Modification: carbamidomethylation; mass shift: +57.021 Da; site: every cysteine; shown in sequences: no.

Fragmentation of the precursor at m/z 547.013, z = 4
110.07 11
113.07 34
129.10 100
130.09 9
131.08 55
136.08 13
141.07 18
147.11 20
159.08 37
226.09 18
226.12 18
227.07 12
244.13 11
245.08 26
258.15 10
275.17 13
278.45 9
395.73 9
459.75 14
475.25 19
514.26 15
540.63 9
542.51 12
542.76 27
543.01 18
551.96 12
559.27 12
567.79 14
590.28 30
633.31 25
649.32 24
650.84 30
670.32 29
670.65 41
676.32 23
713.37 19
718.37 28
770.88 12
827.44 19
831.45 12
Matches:
1. GTEDELDKYSESLKDAQEK 99%
Theoretical neutral mass: 2184.0070 Da | Bonds covered: 13 of 18 | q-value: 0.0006 | Protein match: Tropomyosin alpha-1 chain isoform X1 (TPM1, A0A6J0SVJ1) | Location: 52-70 | Organism: Pogona vitticeps | Residues the ladder does not order: G1-T2, D4-E5, S10-E11, A16-E18
Fragment assignments:
110.07 11 ?
113.07 34 ?
129.10 100 y(1)-H2O
130.09 9 y(1)-NH3
131.08 55 a(2)
136.08 13 Y immonium
141.07 18 b(2)-H2O
147.11 20 y(1)
159.08 37 b(2)
226.09 18 ?
226.12 18 ?
227.07 12 internal ED-H2O
244.13 11 internal DK
245.08 26 internal ED
258.15 10 y(2)-H2O
275.17 13 ?
278.45 9 ?
395.73 9 ?
459.75 14 y(8)++
475.25 19 y(4)
514.26 15 y(13)+++
540.63 9 ?
542.51 12 p-H2O++++
542.76 27 p-NH3++++
543.01 18 ?
551.96 12 y(14)+++
559.27 12 y(10)-NH3++
567.79 14 y(10)++
590.28 30 y(5)
633.31 25 y(16)+++
649.32 24 y(11)++
650.84 30 ?
670.32 29 ?
670.65 41 ?
676.32 23 y(17)+++
713.37 19 y(12)++
718.37 28 y(6)
770.88 12 y(13)++
827.44 19 ?
831.45 12 y(7)

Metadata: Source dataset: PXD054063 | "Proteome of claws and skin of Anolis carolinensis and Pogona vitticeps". The study's record names Anolis carolinensis and Pogona vitticeps. Sample conditions: material: back skin. For digestion, trypsin was used. Measured on Orbitrap Exploris 480 (HCD).